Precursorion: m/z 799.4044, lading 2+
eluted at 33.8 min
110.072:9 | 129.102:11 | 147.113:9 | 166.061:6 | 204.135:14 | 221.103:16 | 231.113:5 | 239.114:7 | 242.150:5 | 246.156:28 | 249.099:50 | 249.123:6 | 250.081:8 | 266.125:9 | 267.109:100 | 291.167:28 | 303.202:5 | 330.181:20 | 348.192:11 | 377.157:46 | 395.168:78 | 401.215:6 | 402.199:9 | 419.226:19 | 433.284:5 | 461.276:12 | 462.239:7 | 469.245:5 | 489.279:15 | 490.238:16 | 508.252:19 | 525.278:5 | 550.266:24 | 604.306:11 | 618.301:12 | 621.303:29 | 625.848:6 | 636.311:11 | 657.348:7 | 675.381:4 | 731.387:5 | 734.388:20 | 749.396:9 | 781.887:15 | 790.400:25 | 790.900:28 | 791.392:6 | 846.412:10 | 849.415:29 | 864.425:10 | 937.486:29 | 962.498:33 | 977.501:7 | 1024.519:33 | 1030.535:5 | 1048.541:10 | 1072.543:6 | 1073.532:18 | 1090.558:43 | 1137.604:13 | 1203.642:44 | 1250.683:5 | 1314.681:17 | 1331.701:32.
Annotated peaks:
  147.113 y1 +K
  204.135 y2 +G
  291.167 y3 +S
  419.226 y4 +Q
  550.266 y5 +M
  621.303 y6 +A
  734.388 y7 +I
  849.415 y8 +D
  962.498 y9 +L
  1090.558 y10 +Q
  1203.642 y11 +I
  1331.701 y12 +Q
  267.109 b2 +EH
  395.168 b3 +Q
  508.252 b4 +I
  636.311 b5 +Q
  749.396 b6 +L
  864.425 b7 +D
  977.501 b8 +I
  1048.541 b9 +A
  129.102 y1-H2O
  401.215 y4-H2O
  402.199 y4-NH3
  1072.543 y10-H2O
  1073.532 y10-NH3
  1314.681 y12-NH3
  657.348 y12-H2O²⁺
  249.099 b2-H2O
  377.157 b3-H2O
  490.238 b4-H2O
  618.301 b5-H2O
  731.387 b6-H2O
  846.412 b7-H2O
  1030.535 b9-H2O
  239.114 a2
  790.400 prec-H2O²⁺
  242.150 QI internal
  266.125 HQ internal
  110.072 immonium H
  790.900 prec-H2O²⁺ 13C
  791.392 prec-H2O²⁺ 13C2
Interpretation: EHQIQLDIAMQSGK
Probability correct: 99%
Formula: C67H112N20O23S
Precursor mass error: +0.8 ppm
Matched intensity: 76%
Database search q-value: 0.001
From protein: Elongation factor Ts (tsf, Q7N8P6)
Species: Photorhabdus laumondii
Measured neutral mass: 1596.794 Da
Residues the ladder does not order: E1-H2

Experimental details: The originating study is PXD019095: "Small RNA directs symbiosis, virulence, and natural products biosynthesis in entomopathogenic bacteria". The specimen is from Photorhabdus laumondii. Proteins were digested with trypsin. Instrument = Q Exactive.